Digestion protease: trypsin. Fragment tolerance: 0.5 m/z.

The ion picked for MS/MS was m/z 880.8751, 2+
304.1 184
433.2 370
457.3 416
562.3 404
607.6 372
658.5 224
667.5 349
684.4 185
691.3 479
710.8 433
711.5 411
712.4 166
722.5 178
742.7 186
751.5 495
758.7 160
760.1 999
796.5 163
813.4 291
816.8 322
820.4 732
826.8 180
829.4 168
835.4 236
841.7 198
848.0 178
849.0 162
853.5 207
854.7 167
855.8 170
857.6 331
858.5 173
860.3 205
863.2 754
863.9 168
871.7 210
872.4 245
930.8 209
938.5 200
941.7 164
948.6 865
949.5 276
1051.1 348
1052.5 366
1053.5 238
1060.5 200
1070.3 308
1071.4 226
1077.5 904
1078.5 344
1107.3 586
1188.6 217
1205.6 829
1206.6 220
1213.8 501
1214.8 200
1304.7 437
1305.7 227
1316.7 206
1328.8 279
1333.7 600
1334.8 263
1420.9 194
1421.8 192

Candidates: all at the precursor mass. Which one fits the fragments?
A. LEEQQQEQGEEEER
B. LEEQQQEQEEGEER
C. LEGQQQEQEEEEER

C, peptide LEGQQQEQEEEEER. Ion matches (b and y): 7 for A, 4 for B and 16 for C.

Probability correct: 0.99
Peak identities: y2 at 304.1, y3 at 433.2, y4 at 562.3, y10-H2O++ at 658.5, y10++ at 667.5, b6 at 684.4, y5 at 691.3, y11-H2O++ at 722.5, y12++ at 760.1, b7-NH3 at 796.5, b7 at 813.4, y6 at 820.4, y7 at 948.6, y7 isotope at 949.5, b9-H2O at 1052.5, y8-NH3 at 1060.5, y8 at 1077.5, y8 isotope at 1078.5, y9 at 1205.6, y9 isotope at 1206.6, y10 at 1333.7, y10 isotope at 1334.8